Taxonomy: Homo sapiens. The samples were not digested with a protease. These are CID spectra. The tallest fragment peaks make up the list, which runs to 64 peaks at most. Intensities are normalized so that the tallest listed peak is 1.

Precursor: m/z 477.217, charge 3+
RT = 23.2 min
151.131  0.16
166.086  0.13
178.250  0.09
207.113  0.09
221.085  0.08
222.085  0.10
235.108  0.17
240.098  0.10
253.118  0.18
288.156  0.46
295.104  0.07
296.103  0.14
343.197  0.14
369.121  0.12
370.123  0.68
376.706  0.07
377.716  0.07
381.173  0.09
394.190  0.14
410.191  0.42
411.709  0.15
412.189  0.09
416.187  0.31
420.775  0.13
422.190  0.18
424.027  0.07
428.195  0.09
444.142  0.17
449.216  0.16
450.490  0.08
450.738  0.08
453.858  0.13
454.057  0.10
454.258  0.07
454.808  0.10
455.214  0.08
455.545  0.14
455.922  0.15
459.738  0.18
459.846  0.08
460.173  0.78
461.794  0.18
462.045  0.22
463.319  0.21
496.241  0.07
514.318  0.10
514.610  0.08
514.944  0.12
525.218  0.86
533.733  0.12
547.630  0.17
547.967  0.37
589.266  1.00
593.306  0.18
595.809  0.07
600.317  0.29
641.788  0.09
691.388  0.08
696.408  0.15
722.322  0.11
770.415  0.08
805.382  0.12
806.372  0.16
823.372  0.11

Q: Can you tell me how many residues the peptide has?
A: A total of 11 residues.

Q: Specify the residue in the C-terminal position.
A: Phenylalanine [F].

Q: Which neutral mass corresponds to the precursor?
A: With 1.00728 as the proton mass, (m/z − 1.00728) × 3 = 1428.629 Da.

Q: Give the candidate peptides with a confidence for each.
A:
* RRFDEDDDKSF (confidence 99%)

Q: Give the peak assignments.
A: 166.086 -> y1, 235.108 -> y2-H2O, 253.118 -> y2, 288.156 -> b4(2+), 410.191 -> b6(2+), 496.241 -> y4, 525.218 -> b8(2+), 589.266 -> b9(2+)

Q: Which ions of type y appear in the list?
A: y1, y2 and y4.